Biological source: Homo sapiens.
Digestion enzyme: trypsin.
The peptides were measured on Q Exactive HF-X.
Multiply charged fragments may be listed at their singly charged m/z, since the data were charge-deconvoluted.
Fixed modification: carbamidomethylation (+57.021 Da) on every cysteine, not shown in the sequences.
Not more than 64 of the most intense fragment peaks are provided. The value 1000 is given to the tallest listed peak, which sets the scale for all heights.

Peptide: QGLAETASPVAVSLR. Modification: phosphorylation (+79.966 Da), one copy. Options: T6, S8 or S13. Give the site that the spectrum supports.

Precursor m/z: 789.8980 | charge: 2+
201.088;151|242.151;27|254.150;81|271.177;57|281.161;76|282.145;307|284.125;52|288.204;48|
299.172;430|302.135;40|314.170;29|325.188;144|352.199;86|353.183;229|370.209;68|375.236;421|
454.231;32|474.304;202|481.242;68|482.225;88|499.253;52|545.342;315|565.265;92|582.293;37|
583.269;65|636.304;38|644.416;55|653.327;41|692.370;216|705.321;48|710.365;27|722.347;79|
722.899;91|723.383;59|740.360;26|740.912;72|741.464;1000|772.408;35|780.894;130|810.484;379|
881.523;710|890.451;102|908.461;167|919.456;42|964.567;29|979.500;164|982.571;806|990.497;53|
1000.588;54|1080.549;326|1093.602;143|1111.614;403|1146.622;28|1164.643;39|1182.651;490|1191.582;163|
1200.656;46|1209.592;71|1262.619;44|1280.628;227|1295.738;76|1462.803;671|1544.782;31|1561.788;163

Checked against y8 at 908.461 and y9 at 979.500: S8 fits, no fit for T6. It is S8, and not S13, that fits y3 at 375.236, y5 at 545.342 and y7 at 741.464. It sits on S8: QGLAETAS(+79.97)PVAVSLR.

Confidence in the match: 99%
Peak annotations: y7 at 741.464; y10-H3PO4 at 982.571; y9-H3PO4 at 881.523; y12-H3PO4 at 1182.651; b3 at 299.172; y3 at 375.236; y11-H3PO4 at 1111.614; y8-H3PO4 at 810.484; y10 at 1080.549; y5 at 545.342; b3-NH3 at 282.145; b4-NH3 at 353.183; y12 at 1280.628; y4 at 474.304; y8 at 908.461; y9 at 979.500; y11-H2O at 1191.582; AE internal at 201.088; prec-H2O++ at 780.894; y8-H2O at 890.451; b5-NH3 at 482.225; b4-H2O at 352.199; y13-H3PO4 at 1295.738; b3-H2O at 281.161; prec-H3PO4++ at 740.912; y11 at 1209.592; b5-H2O at 481.242; b4 at 370.209; b6-NH3 at 583.269; a3 at 271.177; y6 at 644.416; AET-H2O internal at 284.125; b5 at 499.253; y2 at 288.204; y12-H2O at 1262.619; b7-H2O at 653.327; AET internal at 302.135; b6-H2O at 582.293; LAE internal at 314.170; GLA internal at 242.151; b8-H3PO4 at 740.360